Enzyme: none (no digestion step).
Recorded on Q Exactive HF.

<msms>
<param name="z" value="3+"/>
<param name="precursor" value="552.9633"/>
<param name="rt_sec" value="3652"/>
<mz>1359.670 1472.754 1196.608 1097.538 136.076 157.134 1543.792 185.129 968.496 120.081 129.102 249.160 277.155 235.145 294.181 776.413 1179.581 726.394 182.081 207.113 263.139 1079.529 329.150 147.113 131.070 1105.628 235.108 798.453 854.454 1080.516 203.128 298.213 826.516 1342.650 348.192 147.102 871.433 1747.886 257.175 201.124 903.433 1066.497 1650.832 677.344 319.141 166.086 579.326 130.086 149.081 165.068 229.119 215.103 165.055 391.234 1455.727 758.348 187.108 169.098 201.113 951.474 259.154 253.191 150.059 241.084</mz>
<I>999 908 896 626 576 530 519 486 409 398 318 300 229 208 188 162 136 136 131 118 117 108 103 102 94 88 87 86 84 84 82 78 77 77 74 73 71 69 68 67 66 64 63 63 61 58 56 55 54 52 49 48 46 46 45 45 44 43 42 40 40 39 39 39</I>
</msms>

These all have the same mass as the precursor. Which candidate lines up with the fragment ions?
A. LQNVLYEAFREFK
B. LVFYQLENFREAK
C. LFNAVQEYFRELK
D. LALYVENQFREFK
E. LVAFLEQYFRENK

Answer: D
Matched b and y ion counts: 5 for A, 2 for B, 2 for C, 13 for D and 2 for E.

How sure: 99%
Annotated peaks: {"y1": 147.113, "y2": 294.181, "y4": 579.326, "y5": 726.394, "y6": 854.454, "y7": 968.496, "y8": 1097.538, "y9": 1196.608, "y10": 1359.670, "y11": 1472.754, "y12": 1543.792, "b2": 185.129, "b3": 298.213, "y1-H2O": 129.102, "y1-NH3": 130.086, "y2-NH3": 277.155, "y7-NH3": 951.474, "y8-H2O": 1079.529, "y8-NH3": 1080.516, "y9-NH3": 1179.581, "y10-NH3": 1342.650, "y11-NH3": 1455.727, "a2": 157.134, "int. VE-CO": 201.124, "int. VE": 229.119, "int. YV-CO": 235.145, "int. YV": 263.139, "int. ALY": 348.192, "imm F": 120.081, "imm Y": 136.076}